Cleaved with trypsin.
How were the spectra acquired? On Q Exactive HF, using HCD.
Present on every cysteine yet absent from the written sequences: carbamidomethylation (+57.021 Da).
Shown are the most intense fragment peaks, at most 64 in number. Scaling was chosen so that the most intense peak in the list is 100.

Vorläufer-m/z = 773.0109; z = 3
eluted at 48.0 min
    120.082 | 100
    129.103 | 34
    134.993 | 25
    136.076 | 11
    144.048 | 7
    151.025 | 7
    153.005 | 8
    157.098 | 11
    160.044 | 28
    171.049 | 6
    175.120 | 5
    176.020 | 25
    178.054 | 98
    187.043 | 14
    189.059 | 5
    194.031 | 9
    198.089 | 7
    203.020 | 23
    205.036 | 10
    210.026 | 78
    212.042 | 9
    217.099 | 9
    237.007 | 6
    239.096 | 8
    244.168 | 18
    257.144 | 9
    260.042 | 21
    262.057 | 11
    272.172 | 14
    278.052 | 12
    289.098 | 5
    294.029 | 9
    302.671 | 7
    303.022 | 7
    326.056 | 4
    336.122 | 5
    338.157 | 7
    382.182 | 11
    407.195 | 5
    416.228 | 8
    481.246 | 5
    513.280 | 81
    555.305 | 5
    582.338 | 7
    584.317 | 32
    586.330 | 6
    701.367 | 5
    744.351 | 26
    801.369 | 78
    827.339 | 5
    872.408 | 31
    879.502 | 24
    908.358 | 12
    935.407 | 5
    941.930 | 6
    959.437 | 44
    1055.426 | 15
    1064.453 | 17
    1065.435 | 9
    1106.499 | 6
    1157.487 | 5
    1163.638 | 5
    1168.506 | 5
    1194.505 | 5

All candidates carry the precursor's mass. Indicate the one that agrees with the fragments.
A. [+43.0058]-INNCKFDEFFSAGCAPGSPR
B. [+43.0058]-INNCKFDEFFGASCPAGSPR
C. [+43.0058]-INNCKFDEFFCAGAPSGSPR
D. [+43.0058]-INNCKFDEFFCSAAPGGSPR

[+43.0058]-INNCKFDEFFSAGCAPGSPR, candidate A.

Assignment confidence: probable
Fragment matches: immonium F (120.08), a1 (129.10), b1 (157.10), y1 (175.12), y5++ (257.14), y2 (272.17), internal AGC (289.10), y4 (416.23), y5 (513.28), y6 (584.32), y7 (744.35), y8 (801.37), y9 (872.41), b7 (935.41), y10 (959.44), b8 (1064.45), y11 (1106.50), b9-NH3 (1194.51)